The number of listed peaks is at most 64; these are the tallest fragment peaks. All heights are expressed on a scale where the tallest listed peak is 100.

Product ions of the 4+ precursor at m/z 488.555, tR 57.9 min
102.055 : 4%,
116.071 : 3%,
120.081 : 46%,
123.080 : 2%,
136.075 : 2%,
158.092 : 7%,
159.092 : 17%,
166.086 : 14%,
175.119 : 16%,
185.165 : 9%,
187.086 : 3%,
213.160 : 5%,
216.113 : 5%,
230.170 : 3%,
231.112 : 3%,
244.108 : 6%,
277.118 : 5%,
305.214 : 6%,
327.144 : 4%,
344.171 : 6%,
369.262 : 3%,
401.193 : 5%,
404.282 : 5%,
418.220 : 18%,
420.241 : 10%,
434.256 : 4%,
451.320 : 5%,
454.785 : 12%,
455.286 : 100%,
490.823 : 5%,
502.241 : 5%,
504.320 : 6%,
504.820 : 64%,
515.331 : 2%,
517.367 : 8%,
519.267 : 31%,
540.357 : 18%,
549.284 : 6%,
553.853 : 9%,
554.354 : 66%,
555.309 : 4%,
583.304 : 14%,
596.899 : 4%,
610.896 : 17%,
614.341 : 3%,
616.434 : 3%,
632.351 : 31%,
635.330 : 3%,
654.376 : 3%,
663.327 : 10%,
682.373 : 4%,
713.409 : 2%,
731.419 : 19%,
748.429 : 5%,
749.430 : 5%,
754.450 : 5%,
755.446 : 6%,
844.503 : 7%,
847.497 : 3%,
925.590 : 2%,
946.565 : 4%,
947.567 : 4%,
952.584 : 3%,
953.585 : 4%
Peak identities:
| m/z | ion |
|---|---|
| 175.119 | y1 |
| 418.220 | y3 |
| 519.267 | y4 |
| 632.351 | y5 |
| 731.419 | y6 |
| 844.503 | y7 |
| 369.262 | b1++ |
| 455.286 | b3++ |
| 504.820 | b4++ |
| 554.354 | b5++ |
| 610.896 | b6++ |
| 158.092 | y1-NH3 |
| 344.171 | y2-NH3 |
| 401.193 | y3-NH3 |
| 502.241 | y4-NH3 |
| 614.341 | y5-H2O |
| 713.409 | y6-H2O |
| 185.165 | int. VI-CO |
| 213.160 | int. VI |
| 216.113 | int. GW-CO |
| 244.108 | int. GW |
| 159.092 | imm. W |
| 305.214 | cleaved tag |
Putative IDs:
* [+304.2071]-K[+304.2071]GDVVIVLTGWR, probability 99%
PTMs: a TMTpro tag on the N-terminus and a TMTpro tag on K1 | Elemental formula: C78[13C]14H153N19[15N]4O22 | Matched intensity: 63% | Bond coverage: 9 of 11 | Protein match: Pyruvate kinase PKM (PKM, P14618) | Protein's organism: Homo sapiens | Precursor neutral mass: 1950.191 Da | Order not fixed by the main ion series: G2-D3, G10-W11

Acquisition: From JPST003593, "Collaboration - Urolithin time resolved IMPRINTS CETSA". Taxonomy: Homo sapiens. Time-resolved IMPRINTS-CETSA was used to profile changes in protein thermal stability and abundance in HEK293 cells treated with urolithin. Cells from three biological replicates treated with DMSO or urolithin for 30 min, 2 h, 6 h and 12 h were heated and multiplexed with TMT16 labels, and each multiplex was fractionated before LC-MS. Sample details: strain: HEK293; material: cells; fraction: 2. Cleavage enzyme: trypsin. Instrument = Q Exactive; fragmentation = HCD.